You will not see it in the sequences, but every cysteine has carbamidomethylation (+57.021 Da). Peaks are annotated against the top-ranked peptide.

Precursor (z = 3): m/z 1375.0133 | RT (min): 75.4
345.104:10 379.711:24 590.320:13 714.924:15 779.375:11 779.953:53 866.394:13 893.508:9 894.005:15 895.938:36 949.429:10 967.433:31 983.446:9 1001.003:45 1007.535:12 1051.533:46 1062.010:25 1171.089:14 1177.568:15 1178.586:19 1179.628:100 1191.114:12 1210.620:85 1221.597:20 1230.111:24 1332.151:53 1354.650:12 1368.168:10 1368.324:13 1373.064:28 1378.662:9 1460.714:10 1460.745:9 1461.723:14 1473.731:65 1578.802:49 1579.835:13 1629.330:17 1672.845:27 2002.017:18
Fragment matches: 1473.731 y(28) 2+; 1332.151 y(25) 2+; 1578.802 y(30) 2+; 1051.533 y(19) 2+; 1001.003 y(18) 2+; 895.938 y(16) 2+; 967.433 b(9); 1672.845 y(32) 2+; 1230.111 y(23) 2+; 1221.597 y(23)-NH3 2+; 1629.330 y(31) 2+; 1177.568 b(11); 1461.723 b(14) iso1; 866.394 b(8); 1007.535 y(9); 1460.714 b(14); 949.429 b(9)-H2O
Candidate: FSTNESISTPLPSVGFSQAATPLPEEDEAIDGDIYLLAK (90%)
Modified residues: none
Molecular formula: C184H284N42O65
Precursor mass error: -0.7 ppm
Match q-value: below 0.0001
Neutral mass: 4122.018 Da

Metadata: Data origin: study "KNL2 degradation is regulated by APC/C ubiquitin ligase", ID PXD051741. The biological source of the sample is Arabidopsis thaliana. Sample details: extract: IgG bead affinity purification, in-gel tryptic digest. Digestion of the proteins employed trypsin. For these measurements the instrument was maXis.